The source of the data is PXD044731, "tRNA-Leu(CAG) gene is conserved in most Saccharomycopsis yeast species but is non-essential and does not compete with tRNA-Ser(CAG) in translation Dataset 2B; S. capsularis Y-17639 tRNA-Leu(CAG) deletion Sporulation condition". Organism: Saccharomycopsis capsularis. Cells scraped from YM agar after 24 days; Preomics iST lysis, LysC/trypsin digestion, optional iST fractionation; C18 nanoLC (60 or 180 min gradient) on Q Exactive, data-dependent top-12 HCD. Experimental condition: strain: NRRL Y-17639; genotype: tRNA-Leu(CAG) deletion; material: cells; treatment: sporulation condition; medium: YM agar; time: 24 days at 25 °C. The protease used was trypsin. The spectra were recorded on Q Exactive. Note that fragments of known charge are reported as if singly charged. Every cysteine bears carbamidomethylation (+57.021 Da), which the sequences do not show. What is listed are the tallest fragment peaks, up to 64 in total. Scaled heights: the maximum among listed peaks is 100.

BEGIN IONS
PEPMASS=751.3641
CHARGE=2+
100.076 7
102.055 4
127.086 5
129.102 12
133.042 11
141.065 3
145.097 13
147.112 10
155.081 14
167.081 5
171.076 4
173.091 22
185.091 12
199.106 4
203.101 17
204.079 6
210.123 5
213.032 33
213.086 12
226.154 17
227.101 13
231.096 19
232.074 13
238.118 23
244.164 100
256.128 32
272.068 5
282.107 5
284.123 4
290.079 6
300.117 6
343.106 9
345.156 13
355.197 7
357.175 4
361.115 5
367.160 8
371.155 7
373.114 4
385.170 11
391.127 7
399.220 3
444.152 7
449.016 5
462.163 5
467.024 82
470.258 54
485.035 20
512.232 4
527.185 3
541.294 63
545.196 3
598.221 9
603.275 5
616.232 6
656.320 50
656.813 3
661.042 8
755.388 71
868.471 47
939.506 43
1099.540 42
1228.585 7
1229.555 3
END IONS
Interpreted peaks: y1 +K = 147.112 | y2 +P = 244.164 | y4 +PE = 470.258 | y5 +A = 541.294 | y6 +D = 656.320 | y7 +V = 755.388 | y8 +I = 868.471 | y9 +A = 939.506 | y10 +C = 1099.540 | y11 +E = 1228.585 | b2 +AT = 173.091 | y1-H2O = 129.102 | y2-H2O = 226.154 | y3-H2O = 355.197 | b2-H2O = 155.081 | b3-H2O = 256.128 | b4-H2O = 385.170 | b5-H2O = 545.196 | b6-H2O = 616.232 | a2 = 145.097 | internal TT-H2O = 185.091 | internal PE-CO = 199.106 | internal TT = 203.101 | internal CA-CO = 204.079 | internal TE-H2O = 213.086 | internal PE = 227.101 | internal TE = 231.096 | internal CA = 232.074 | internal EC-H2O = 272.068 | internal DAP = 284.123 | internal EC = 290.079 | internal ECA-H2O = 343.106 | internal CAI = 345.156 | internal ECA = 361.115 | internal TEC-H2O = 373.114 | internal TEC = 391.127 | internal AIVD = 399.220 | internal TECA = 462.163 | imm(E) = 102.055 | imm(C(cam)) = 133.042
Best match: ATTECAIVDAPEPK
Est. probability: 0.99
Other contenders: nothing close
Elemental formula: C63H104N16O24S
Monoisotopic mass: 1500.7130 Da
Precursor error: +0.4 ppm
Matched intensity: 75%
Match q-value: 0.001
Neutral mass: 1500.714 Da
Stretches of unproven order: A1-T2, P11-E12